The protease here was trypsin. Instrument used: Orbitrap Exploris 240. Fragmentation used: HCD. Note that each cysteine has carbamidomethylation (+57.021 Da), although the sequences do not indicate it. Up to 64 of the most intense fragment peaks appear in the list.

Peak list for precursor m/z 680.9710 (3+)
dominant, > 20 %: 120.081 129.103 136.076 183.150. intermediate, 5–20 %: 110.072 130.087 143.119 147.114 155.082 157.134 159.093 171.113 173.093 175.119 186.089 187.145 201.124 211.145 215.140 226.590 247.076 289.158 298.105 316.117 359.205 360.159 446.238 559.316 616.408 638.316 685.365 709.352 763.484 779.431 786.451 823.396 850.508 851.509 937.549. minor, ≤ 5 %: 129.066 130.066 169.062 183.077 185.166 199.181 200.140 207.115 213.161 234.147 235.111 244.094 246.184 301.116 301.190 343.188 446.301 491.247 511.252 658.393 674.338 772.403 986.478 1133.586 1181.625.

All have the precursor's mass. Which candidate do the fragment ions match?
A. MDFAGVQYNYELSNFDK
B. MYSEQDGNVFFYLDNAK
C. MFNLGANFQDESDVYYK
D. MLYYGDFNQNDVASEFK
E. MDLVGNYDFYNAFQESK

Best fit: E

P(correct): 99%
Peak assignments:
ion	m/z
immonium F	120.08
immonium Y	136.08
y1-H2O+	129.10
y1+	147.11
b2+	247.08
y7+	823.40
b3+	360.16
y5+	638.32
y3-H2O++	173.09
y6+	709.35
y1-NH3+	130.09
y2+	234.15
y4+	491.25